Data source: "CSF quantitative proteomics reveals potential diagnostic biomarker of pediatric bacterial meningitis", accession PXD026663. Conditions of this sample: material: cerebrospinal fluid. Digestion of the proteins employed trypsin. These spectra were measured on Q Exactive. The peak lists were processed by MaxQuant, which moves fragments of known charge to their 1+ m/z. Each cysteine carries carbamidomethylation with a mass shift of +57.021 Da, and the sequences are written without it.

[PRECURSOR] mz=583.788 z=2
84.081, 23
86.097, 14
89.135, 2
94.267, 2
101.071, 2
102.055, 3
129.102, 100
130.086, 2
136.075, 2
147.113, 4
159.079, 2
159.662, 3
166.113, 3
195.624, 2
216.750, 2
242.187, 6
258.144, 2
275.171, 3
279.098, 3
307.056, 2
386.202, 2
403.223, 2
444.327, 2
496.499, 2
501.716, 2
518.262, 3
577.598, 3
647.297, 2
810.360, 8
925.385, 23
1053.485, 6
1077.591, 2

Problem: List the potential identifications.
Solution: LKDYEDQQK
How sure: 99%
Close rivals: nothing close

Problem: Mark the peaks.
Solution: immonium K-NH3 84.081; immonium L/I 86.097; immonium Q 101.071; immonium E 102.055; y1-H2O 129.102; y1-NH3 130.086; immonium Y 136.075; y1 147.113; b2 242.187; y2-NH3 258.144; y2 275.171; y3-NH3 386.202; y3 403.223; y4 518.262; y5 647.297; y6 810.360; y7 925.385; y8 1053.485